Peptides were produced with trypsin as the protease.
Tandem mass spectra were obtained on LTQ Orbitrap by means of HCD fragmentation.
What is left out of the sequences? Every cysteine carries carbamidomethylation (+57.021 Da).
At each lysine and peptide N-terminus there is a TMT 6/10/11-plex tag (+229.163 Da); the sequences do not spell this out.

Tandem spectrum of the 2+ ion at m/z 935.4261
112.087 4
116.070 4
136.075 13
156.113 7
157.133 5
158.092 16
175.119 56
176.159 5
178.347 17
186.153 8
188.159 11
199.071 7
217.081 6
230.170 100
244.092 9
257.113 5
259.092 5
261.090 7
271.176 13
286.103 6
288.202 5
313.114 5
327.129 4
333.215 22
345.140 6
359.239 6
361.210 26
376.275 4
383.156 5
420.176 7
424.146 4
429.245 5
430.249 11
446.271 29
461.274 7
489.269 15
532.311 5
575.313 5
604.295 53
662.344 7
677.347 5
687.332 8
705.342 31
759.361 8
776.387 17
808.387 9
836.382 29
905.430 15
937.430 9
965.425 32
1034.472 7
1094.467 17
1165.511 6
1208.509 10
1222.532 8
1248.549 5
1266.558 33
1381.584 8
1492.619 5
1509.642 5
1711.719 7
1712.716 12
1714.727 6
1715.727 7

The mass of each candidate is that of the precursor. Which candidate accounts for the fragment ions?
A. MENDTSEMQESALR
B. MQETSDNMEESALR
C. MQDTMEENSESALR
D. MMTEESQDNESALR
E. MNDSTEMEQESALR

MQDTMEENSESALR, labeled C. Looking at matched b and y ions, we get 9 for A, 9 for B, 21 for C, 7 for D and 7 for E.

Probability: 99%
Matched peaks: 230.17 cleaved tag | 175.12 y1 | 604.30 b3 | 1266.56 y11 | 965.43 b6 | 705.34 b4 | 836.38 b5 | 446.27 y4 | 361.21 b1 | 333.22 a1 | 1094.47 b7 | 776.39 y7 | 158.09 y1-17 | 905.43 y8 | 489.27 b2 | 271.18 y2-17 | 1208.51 b8 | 937.43 a6 | 808.39 a5 | 244.09 internal QD | 759.36 y7-17 | 687.33 b4-18 | 1381.58 y12 | 261.09 internal ME | 662.34 y6 | 199.07 internal DT-18 | 461.27 a2 | 1034.47 y9 | 1165.51 y10 | 217.08 internal DT | 359.24 y3 | 345.14 internal QDT | 259.09 internal EE | 288.20 y2 | 1248.55 y11-18 | 1492.62 y13-17 | 677.35 a4 | 1509.64 y13 | 575.31 y5 | 429.25 y4-17 | 112.09 imm R-17 | 327.13 internal QDT-18